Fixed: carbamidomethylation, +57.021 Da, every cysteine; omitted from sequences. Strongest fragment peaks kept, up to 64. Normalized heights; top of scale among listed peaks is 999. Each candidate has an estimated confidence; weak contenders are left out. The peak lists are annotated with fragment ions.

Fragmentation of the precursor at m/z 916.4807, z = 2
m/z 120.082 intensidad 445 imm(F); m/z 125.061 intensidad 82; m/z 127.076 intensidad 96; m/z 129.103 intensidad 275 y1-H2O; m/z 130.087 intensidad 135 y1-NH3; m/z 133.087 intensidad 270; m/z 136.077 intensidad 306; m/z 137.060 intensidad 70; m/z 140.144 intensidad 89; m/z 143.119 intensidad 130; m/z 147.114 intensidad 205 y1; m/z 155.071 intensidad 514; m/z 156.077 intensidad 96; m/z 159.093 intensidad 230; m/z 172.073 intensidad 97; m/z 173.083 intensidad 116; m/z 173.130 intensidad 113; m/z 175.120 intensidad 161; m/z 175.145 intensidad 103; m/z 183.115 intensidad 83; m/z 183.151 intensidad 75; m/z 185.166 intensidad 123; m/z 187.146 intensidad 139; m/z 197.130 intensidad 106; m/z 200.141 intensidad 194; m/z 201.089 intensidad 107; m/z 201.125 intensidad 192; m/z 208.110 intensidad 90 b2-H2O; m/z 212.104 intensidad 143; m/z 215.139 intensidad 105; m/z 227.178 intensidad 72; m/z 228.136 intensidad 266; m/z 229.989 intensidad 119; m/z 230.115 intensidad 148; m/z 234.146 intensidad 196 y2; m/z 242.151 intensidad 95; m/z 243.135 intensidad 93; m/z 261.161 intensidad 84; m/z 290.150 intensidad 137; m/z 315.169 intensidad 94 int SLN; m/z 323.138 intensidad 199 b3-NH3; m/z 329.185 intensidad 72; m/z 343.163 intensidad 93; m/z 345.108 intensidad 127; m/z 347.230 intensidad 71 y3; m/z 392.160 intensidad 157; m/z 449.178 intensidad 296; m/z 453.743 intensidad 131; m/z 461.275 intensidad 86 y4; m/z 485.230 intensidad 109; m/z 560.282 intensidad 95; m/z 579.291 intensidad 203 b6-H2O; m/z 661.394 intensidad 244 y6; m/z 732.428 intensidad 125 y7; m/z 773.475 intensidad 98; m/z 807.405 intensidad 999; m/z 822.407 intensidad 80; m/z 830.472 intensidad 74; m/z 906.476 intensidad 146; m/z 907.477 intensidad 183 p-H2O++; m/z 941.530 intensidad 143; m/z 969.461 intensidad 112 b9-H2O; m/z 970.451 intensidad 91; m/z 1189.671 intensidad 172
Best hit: QPNSGIENFLASLNISK
Est. probability: 0.90
Lower-ranked matches: none
Formula: C80H130N22O27
Monoisotopic mass: 1830.9476 Da
Precursor mass error: -0.4 ppm
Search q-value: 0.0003
Species: Homo sapiens
Measured neutral mass: 1830.947 Da

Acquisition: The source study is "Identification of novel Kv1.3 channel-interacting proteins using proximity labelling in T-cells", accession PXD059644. Organism(s): Homo sapiens. Sample details: strain: Jurkat clone E6-1; material: cells; medium: RPMI-1640 with 10% FBS. Digested with trypsin. Instrument = Q Exactive. Processing: isotope clusters collapsed and converted to charge 1; other peaks left as measured.